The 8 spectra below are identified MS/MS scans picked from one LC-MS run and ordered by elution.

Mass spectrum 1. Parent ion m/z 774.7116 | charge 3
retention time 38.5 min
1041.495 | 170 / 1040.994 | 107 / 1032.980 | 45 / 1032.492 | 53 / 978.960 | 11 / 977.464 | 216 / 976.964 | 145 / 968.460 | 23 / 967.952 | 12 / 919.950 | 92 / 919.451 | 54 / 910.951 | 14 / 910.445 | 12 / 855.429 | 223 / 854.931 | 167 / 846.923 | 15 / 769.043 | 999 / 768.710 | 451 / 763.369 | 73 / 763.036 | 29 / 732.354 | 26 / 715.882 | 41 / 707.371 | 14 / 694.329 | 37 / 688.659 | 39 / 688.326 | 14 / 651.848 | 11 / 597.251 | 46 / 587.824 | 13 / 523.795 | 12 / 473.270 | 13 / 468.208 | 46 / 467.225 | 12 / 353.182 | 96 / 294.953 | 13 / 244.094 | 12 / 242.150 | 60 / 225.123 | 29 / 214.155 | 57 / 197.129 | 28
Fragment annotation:
473.270: y8^2
523.795: y9^2 +T
587.824: y10^2 +Q
651.848: y11^2 +Q
715.882: y12^2 +Q
854.931: y14^2 +YD
919.451: y15^2 +E
976.964: y16^2 +D
1040.994: y17^2 +Q
694.329: y17^3
242.150: b2 +QL
707.371: y12-NH3^2
910.445: y15-H2O^2
967.952: y16-H2O^2
968.460: y16-NH3^2
1032.492: y17-NH3^2
225.123: b2-NH3
353.182: b3-NH3
467.225: b4-H2O
468.208: b4-NH3
597.251: b5-NH3
214.155: a2
768.710: precursor-H2O^3
769.043: precursor-NH3^3
244.094: internal QD
855.429: y14^2 13C
910.951: y15-H2O^2 13C
919.950: y15^2 13C
977.464: y16^2 13C
1041.495: y17^2 13C
Peptide: QLQDEYDQQQTEKAIELSR [99%]

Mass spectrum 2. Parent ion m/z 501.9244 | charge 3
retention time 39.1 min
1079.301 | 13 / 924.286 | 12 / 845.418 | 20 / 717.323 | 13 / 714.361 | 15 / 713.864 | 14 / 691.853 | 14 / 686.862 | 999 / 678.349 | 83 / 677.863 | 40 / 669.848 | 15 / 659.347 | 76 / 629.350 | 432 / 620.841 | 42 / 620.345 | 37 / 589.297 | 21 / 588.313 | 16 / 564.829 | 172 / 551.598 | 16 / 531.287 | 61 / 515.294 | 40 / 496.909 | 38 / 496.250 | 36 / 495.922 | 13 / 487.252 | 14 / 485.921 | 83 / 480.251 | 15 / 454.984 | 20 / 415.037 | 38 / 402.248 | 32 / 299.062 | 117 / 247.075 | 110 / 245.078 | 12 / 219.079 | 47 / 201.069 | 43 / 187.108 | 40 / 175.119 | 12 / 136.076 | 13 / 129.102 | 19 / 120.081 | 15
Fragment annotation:
175.119: y1 +R
402.248: y3 +NL
531.287: y4 +E
659.347: y5 +Q
515.294: y8^2 +RTL
564.829: y9^2 +V
629.350: y10^2 +E
686.862: y11^2 +D
247.075: b2 +MD
845.418: b7
620.345: y10-H2O^2
620.841: y10-NH3^2
677.863: y11-H2O^2
678.349: y11-NH3^2
219.079: a2
495.922: precursor-H2O^3
496.250: precursor-NH3^3
245.078: internal DE
Peptide: MDEVRTLQENLR [99%]

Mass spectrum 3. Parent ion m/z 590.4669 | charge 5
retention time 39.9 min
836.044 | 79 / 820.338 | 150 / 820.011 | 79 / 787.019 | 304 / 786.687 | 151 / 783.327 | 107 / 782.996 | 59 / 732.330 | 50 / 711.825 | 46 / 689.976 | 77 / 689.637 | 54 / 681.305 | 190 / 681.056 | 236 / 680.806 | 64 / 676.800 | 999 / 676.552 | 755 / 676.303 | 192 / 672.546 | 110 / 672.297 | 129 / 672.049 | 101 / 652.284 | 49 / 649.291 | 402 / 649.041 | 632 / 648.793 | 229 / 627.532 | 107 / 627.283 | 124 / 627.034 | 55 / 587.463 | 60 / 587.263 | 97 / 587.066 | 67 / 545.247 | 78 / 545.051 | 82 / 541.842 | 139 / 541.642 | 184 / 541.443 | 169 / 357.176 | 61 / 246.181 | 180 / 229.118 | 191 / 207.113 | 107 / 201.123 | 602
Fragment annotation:
246.181: y2 +VK
689.637: y17^3
732.330: y18^3 +Q
786.687: y19^3 +Y
229.118: b2 +DL
357.176: b3 +Q
201.123: a2
587.066: precursor-NH3^5
587.263: precursor-NH3^5 13C
587.463: precursor-NH3^5 13C2
689.976: y17^3 13C
787.019: y19^3 13C
Peptide: DLQSFYQLHSHYEEEHSGEDRDVK [90%]

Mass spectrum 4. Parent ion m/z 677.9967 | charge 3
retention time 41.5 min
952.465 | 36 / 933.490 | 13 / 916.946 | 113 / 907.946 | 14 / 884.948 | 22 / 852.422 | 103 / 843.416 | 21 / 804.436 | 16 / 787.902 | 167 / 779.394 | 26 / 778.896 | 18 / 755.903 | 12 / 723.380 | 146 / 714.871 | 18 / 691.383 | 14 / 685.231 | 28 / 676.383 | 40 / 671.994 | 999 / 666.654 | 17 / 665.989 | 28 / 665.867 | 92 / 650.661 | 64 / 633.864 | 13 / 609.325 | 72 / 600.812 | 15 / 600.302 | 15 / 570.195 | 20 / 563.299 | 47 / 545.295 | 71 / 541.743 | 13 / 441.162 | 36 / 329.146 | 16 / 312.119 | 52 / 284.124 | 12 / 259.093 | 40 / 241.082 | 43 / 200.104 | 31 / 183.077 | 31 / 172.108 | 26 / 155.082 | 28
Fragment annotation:
563.299: y4
676.383: y5 +L
804.436: y6 +Q
933.490: y7 +E
545.295: y8^2 +R
609.325: y9^2 +Q
665.867: y10^2 +L
723.380: y11^2 +D
787.902: y12^2 +E
852.422: y13^2 +E
916.946: y14^2 +E
952.465: y15^2 +A
200.104: b2 +QA
329.146: b3 +E
600.812: y9-NH3^2
633.864: y10-CH4SO^2
691.383: y11-CH4SO^2
714.871: y11-NH3^2
755.903: y12-CH4SO^2
778.896: y12-H2O^2
779.394: y12-NH3^2
843.416: y13-H2O^2
884.948: y14-CH4SO^2
907.946: y14-H2O^2
183.077: b2-NH3
312.119: b3-NH3
441.162: b4-NH3
685.231: b6-NH3
541.743: b9-NH3^2
172.108: a2
671.994: precursor-H2O^3
241.082: internal EE-H2O
259.093: internal EE
Peptide: QAEEEDLQREQLQM[+15.9949]LR [99%]

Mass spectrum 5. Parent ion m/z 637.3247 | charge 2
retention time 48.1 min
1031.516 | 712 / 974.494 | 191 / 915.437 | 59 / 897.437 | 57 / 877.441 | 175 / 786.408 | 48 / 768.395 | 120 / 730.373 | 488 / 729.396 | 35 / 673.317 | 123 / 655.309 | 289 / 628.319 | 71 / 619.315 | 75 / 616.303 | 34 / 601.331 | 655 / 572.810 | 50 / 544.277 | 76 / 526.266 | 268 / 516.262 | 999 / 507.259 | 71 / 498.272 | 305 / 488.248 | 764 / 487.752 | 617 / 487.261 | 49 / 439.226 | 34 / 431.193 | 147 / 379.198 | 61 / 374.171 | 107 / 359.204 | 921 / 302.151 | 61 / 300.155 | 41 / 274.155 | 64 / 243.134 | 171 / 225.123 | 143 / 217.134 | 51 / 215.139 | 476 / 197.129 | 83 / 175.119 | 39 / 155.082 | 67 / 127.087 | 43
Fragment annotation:
175.119: y1 +R
359.204: y3 +PS
488.248: y4 +E
601.331: y5 +L
730.373: y6 +Q[+0.9840]
877.441: y7 +F
439.226: y7^2
974.494: y8 +P
487.752: y8^2
1031.516: y9 +G
516.262: y9^2
572.810: y10^2 +I
243.134: b2 +EI
300.155: b3 +G
544.277: b5 +PF
673.317: b6 +Q[+0.9840]
786.408: b7 +L
507.259: y9-H2O^2
225.123: b2-H2O
379.198: b4-H2O
526.266: b5-H2O
655.309: b6-H2O
768.395: b7-H2O
897.437: b8-H2O
215.139: a2
628.319: precursor-H2O^2
127.087: internal GP-CO
155.082: internal GP
302.151: internal GPF
374.171: internal PFQ[+0.9840]
431.193: internal GPFQ[+0.9840]
Peptide: EIGPFQ[+0.9840]LEPSR [99%]

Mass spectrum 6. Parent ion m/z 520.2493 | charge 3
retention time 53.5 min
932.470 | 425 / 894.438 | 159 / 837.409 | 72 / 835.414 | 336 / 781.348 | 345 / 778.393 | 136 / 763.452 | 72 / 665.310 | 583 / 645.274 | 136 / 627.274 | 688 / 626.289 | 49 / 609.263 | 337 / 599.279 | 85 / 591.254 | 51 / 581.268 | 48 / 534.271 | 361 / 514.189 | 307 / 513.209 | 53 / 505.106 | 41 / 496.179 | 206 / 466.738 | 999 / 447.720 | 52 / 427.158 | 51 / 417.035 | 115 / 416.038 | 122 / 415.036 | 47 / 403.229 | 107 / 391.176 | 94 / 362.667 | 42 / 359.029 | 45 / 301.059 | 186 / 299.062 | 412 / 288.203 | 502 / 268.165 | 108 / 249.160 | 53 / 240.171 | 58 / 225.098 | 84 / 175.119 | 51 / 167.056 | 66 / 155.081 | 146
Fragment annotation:
175.119: y1 +R
288.203: y2 +L
403.229: y3 +D
534.271: y4 +M
665.310: y5 +M
778.393: y6 +L
835.414: y7 +G
932.470: y8 +P
466.738: y8^2
225.098: b2 +HS
427.158: b4 +SN[+0.9840]
514.189: b5 +S
627.274: b6 +L
362.667: b7^2 +P
781.348: b8 +G
391.176: b8^2
894.438: b9 +L
447.720: b9^2
496.179: b5-H2O
609.263: b6-H2O
599.279: a6
155.081: internal PG
268.165: internal LPG
645.274: internal PGLMMD
Peptide: HSSN[+0.9840]SLPGLMMDLR [99%]

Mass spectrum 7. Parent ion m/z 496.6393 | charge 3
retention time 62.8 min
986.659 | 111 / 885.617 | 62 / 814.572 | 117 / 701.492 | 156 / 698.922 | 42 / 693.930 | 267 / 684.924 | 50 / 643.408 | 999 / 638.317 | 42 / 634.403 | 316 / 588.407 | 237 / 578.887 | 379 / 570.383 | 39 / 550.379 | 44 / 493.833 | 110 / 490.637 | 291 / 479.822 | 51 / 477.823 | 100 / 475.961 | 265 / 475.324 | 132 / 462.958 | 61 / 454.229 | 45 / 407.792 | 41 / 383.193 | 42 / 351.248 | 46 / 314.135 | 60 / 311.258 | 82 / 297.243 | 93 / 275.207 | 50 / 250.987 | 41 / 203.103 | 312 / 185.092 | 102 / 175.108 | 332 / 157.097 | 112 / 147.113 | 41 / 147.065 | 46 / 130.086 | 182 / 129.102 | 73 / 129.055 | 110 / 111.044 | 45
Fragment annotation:
147.113: y1 +K
275.207: y2 +K
475.324: y4 +SL
588.407: y5 +L
701.492: y6 +L
351.248: y6^2
814.572: y7 +L
407.792: y7^2
885.617: y8 +A
986.659: y9 +T
493.833: y9^2
550.379: y10^2 +L
578.887: y11^2 +G
643.408: y12^2 +Q[+0.9840]
693.930: y13^2 +T
462.958: y13^3
203.103: b2 +TT
129.102: y1-H2O
130.086: y1-NH3
634.403: y12-H2O^2
684.924: y13-H2O^2
185.092: b2-H2O
314.135: b3-H2O
175.108: a2
490.637: precursor-H2O^3
Peptide: TTQ[+0.9840]GLTALLLSLKK [99%]

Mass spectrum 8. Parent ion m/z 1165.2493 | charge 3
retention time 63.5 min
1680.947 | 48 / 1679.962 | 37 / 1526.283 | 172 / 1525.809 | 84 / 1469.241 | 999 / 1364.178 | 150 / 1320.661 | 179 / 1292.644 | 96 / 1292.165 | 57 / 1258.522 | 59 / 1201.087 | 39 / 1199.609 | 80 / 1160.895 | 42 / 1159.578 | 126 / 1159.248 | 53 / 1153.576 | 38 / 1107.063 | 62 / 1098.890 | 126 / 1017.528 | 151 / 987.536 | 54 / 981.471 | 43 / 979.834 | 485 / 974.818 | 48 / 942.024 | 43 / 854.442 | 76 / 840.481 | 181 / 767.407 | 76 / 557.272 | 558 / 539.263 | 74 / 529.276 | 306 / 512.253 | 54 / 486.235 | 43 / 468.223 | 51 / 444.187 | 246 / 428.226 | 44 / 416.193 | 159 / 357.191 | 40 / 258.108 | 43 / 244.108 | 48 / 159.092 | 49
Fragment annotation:
987.536: y8
1679.962: y14
840.481: y14^2
1107.063: y19^2
1199.609: y21^2 +GQ
1292.165: y23^2 +GQ
1320.661: y24^2 +G
1364.178: y25^2 +S
1469.241: y27^2 +PL
258.108: b3 +AEG
444.187: b4 +W
557.272: b5 +L
767.407: b7 +PL
854.442: b8 +S
1153.576: b12
539.263: b5-H2O
416.193: a4
529.276: a5
1159.248: precursor-H2O^3
1159.578: precursor-NH3^3
244.108: internal GW
357.191: internal GWL
486.235: internal EGWL
159.092: immonium W
Peptide: AEGWLPLSGGQGQSEDSDPLLQQIHNITSFIR [90%]

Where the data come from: Sample species: Homo sapiens. The sample was digested using trypsin. Note that fragmentation was by HCD.